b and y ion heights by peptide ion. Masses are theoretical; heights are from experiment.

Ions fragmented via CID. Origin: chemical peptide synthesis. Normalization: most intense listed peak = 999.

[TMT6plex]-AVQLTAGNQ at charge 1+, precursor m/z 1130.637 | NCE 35
<peaks>
(400.276, 180) (b2)
(528.334, 579) (b3)
(603.310, 20) (y6)
(641.418, 669) (b4)
(731.368, 30) (y7)
(742.466, 719) (b5)
(813.503, 659) (b6)
(830.437, 40) (y8)
(870.525, 460) (b7)
(984.568, 999) (b8)
</peaks>

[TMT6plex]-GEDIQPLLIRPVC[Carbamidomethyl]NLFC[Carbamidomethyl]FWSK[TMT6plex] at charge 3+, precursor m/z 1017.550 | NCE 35
<peaks>
(376.276, 50) (y1)
(416.234, 50) (b2)
(463.308, 70) (y2)
(531.261, 410) (b3)
(644.345, 70) (b4)
(649.387, 70) (y3)
(682.909, 100) (b10(2+))
(772.404, 230) (b5)
(780.969, 10) (b12(2+))
(796.456, 60) (y4)
(843.920, 30) (y11(2+))
(869.457, 20) (b6)
(918.006, 80) (b14(2+))
(921.971, 50) (y12(2+))
(956.486, 100) (y5)
(974.548, 80) (b15(2+))
(978.513, 50) (y13(2+))
(982.541, 60) (b7)
(1035.055, 40) (y14(2+))
(1048.082, 70) (b16(2+))
(1091.597, 10) (y15(2+))
(1095.625, 50) (b8)
(1103.555, 70) (y6)
(1128.098, 80) (b17(2+))
(1140.123, 380) (y16(2+))
(1201.632, 120) (b18(2+))
(1204.153, 140) (y17(2+))
(1208.709, 60) (b9)
(1216.639, 30) (y7)
(1260.695, 999) (y18(2+))
(1294.671, 80) (b19(2+))
(1318.208, 70) (y19(2+))
(1330.682, 30) (y8)
(1338.187, 70) (b20(2+))
(1364.810, 20) (b10)
(1382.729, 30) (y20(2+))
(1490.712, 20) (y9)
(1686.833, 80) (y11)
</peaks>

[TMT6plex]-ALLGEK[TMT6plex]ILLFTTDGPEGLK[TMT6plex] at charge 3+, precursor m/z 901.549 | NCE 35
<peaks>
(376.276, 40) (y1)
(472.766, 40) (y7(2+))
(489.360, 10) (y2)
(535.852, 20) (b6(2+))
(546.381, 20) (y3)
(584.397, 80) (b4)
(592.394, 30) (b7(2+))
(648.936, 60) (b8(2+))
(703.890, 10) (y11(2+))
(705.478, 70) (b9(2+))
(713.440, 90) (b5)
(772.477, 30) (y5)
(779.013, 60) (b10(2+))
(816.974, 20) (y13(2+))
(829.498, 170) (y6)
(880.060, 999) (b12(2+))
(937.574, 140) (b13(2+))
(944.525, 30) (y7)
(966.085, 20) (b14(2+))
(1045.573, 20) (y8)
(1060.124, 10) (y15(2+))
(1070.697, 10) (b6)
(1088.635, 40) (y16(2+))
(1146.620, 20) (y9)
(1164.185, 40) (b18(2+))
(1183.781, 10) (b7)
(1201.719, 30) (y18(2+))
(1293.689, 10) (y10)
</peaks>

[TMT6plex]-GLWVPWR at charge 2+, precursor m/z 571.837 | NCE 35
<peaks>
(175.119, 110) (y1)
(287.192, 90) (b1)
(361.198, 20) (y2)
(372.203, 100) (y5(2+))
(400.276, 190) (b2)
(428.745, 40) (y6(2+))
(458.251, 789) (y3)
(557.319, 210) (y4)
(586.355, 380) (b3)
(685.423, 999) (b4)
(743.399, 200) (y5)
(782.476, 40) (b5)
(856.483, 70) (y6)
(968.556, 200) (b6)
</peaks>

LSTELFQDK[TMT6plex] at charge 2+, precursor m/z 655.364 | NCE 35
<peaks>
(302.171, 10) (b3)
(376.276, 480) (y1)
(383.718, 10) (y4(2+))
(431.214, 150) (b4)
(440.260, 80) (y5(2+))
(491.303, 629) (y2)
(504.782, 60) (y6(2+))
(544.298, 210) (b5)
(555.306, 260) (y7(2+))
(598.822, 270) (y8(2+))
(619.361, 859) (y3)
(691.366, 160) (b6)
(766.430, 999) (y4)
(819.425, 170) (b7)
(879.514, 320) (y5)
(934.452, 180) (b8)
(1008.556, 120) (y6)
(1109.604, 20) (y7)
</peaks>

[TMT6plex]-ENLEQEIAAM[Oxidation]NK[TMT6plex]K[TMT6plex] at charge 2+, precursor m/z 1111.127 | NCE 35
<peaks>
(715.382, 666) (b4)
(843.441, 666) (b5)
(847.577, 333) (y3)
(932.024, 333) (y12(2+))
(972.484, 999) (b6)
(1065.649, 333) (y5)
(1085.568, 999) (b7)
(1136.686, 333) (y6)
(1156.605, 666) (b8)
(1227.642, 666) (b9)
(1249.770, 333) (y7)
</peaks>

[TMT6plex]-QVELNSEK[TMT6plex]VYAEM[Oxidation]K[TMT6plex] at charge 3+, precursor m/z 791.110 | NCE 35
<peaks>
(586.340, 250) (b3)
(693.903, 749) (b8(2+))
(743.438, 999) (b9(2+))
(824.969, 749) (b10(2+))
(860.488, 500) (b11(2+))
(925.009, 749) (b12(2+))
(1007.550, 500) (y13(2+))
</peaks>

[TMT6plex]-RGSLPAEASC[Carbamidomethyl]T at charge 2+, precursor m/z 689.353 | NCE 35
<peaks>
(280.096, 50) (y2)
(367.128, 20) (y3)
(370.734, 30) (b5(2+))
(386.271, 50) (b1)
(406.253, 50) (b6(2+))
(438.165, 10) (y4)
(470.774, 519) (b7(2+))
(506.293, 260) (b8(2+))
(530.325, 40) (b3)
(549.809, 420) (b9(2+))
(567.208, 20) (y5)
(629.824, 310) (b10(2+))
(638.245, 999) (y6)
(643.409, 390) (b4)
(735.298, 180) (y7)
(740.462, 140) (b5)
(811.499, 100) (b6)
(848.382, 30) (y8)
(940.541, 170) (b7)
(1011.578, 140) (b8)
(1098.610, 110) (b9)
</peaks>

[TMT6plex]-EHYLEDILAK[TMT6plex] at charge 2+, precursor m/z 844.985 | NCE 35
<peaks>
(359.213, 250) (b1)
(376.276, 320) (y1)
(447.313, 330) (y2)
(496.272, 250) (b2)
(508.748, 50) (b6(2+))
(560.397, 340) (y3)
(657.351, 20) (b9(2+))
(659.335, 330) (b3)
(665.882, 120) (y9(2+))
(673.481, 789) (y4)
(772.419, 270) (b4)
(788.508, 350) (y5)
(901.462, 300) (b5)
(917.551, 280) (y6)
(1016.489, 999) (b6)
(1030.635, 450) (y7)
(1129.573, 310) (b7)
(1193.698, 320) (y8)
(1242.657, 310) (b8)
(1313.694, 280) (b9)
(1330.757, 300) (y9)
</peaks>

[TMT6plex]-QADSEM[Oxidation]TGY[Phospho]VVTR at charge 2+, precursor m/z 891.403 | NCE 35
<peaks>
(276.167, 20) (y2)
(358.229, 150) (b1)
(375.235, 30) (y3)
(429.266, 90) (b2)
(474.303, 40) (y4)
(544.293, 999) (b3)
(631.325, 70) (b4)
(717.333, 30) (y5)
(760.367, 210) (b5)
(774.355, 70) (y6)
(875.402, 90) (y7)
(907.403, 40) (b6)
(1008.451, 40) (b7)
(1022.438, 100) (y8)
(1065.472, 20) (b8)
(1238.512, 549) (y10)
(1308.502, 40) (b9)
(1353.539, 70) (y11)
(1407.570, 50) (b10)
(1424.576, 90) (y12)
(1506.639, 50) (b11)
(1607.686, 20) (b12)
</peaks>

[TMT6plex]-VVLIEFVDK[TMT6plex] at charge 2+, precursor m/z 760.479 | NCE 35
<peaks>
(329.239, 320) (b1)
(376.276, 919) (y1)
(428.307, 260) (b2)
(433.745, 70) (y5(2+))
(490.287, 80) (y6(2+))
(491.303, 170) (y2)
(541.391, 410) (b3)
(546.829, 50) (y7(2+))
(590.371, 170) (y3)
(596.363, 90) (y8(2+))
(654.475, 350) (b4)
(737.440, 999) (y4)
(783.518, 310) (b5)
(866.482, 320) (y5)
(930.586, 130) (b6)
(979.566, 240) (y6)
(1029.655, 190) (b7)
(1092.650, 240) (y7)
(1144.682, 390) (b8)
(1191.719, 240) (y8)
</peaks>

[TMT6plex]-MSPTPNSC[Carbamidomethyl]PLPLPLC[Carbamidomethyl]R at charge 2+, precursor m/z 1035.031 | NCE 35
<peaks>
(335.150, 29) (y2)
(361.211, 304) (b1)
(448.234, 507) (y3)
(483.284, 43) (y8(2+))
(545.286, 709) (y4)
(563.299, 14) (y9(2+))
(646.343, 449) (b4)
(658.370, 72) (y5)
(663.836, 29) (y11(2+))
(712.363, 116) (y12(2+))
(743.396, 116) (b5)
(755.423, 999) (y6)
(811.413, 58) (y14(2+))
(854.929, 101) (y15(2+))
(857.439, 174) (b6)
(868.507, 87) (y7)
(944.471, 174) (b7)
(965.560, 912) (y8)
(1104.502, 449) (b8)
(1125.591, 246) (y9)
(1201.554, 58) (b9)
(1212.623, 261) (y10)
(1314.638, 666) (b10)
(1326.666, 87) (y11)
(1411.691, 29) (b11)
(1423.719, 999) (y12)
(1524.766, 840) (y13)
(1621.819, 956) (y14)
(1708.851, 521) (y15)
(1734.912, 29) (b14)
(1894.943, 159) (b15)
</peaks>